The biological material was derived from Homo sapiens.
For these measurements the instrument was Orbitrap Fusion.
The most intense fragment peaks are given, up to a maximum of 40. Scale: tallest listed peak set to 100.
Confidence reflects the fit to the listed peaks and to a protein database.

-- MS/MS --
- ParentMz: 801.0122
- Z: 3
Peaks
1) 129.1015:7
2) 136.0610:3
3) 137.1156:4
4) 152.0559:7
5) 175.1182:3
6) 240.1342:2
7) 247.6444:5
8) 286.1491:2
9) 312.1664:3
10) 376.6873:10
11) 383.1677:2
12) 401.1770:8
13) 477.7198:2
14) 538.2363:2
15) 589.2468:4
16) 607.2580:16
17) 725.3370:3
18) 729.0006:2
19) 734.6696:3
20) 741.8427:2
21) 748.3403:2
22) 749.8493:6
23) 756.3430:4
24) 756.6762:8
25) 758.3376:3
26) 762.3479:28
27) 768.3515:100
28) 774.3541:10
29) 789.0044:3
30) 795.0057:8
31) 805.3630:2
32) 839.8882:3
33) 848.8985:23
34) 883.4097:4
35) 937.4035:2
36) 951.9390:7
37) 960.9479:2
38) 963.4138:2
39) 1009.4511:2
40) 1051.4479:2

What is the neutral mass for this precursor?
It is 2400.015 Da, since (m/z − 1.00728) × 3 gives that value.

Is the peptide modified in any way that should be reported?
Yes. Reportable: phosphorylation on S5.

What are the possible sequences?
1. ERDHS(+79.97)PTPSVFNSDEERYR	0.95

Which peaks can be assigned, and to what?
y1 = 175.12, y3^2+ = 247.64, y4^2+ = 312.17, y5^2+ = 376.69, y7^2+ = 477.72, y12^2+ = 749.85, y14^2+ = 848.90, b2 = 286.15, b3 = 401.18, b4 = 538.24, y7-NH3 = 937.40, y8-NH3 = 1051.45, y14-H2O^2+ = 839.89, y15-H3PO4^2+ = 883.41, y16-H3PO4^2+ = 951.94, y17-H3PO4^2+ = 1009.45, b3-H2O = 383.17, b5-H3PO4 = 607.26, b7-H3PO4 = 805.36, parent-H3PO4^3+ = 768.35, parent-H2O^3+ = 795.01

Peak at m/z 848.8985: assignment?
At m/z 848.8985: y14^2+, corresponding to the last 14 residues (PTPSVFNSDEERYR), charge 2+.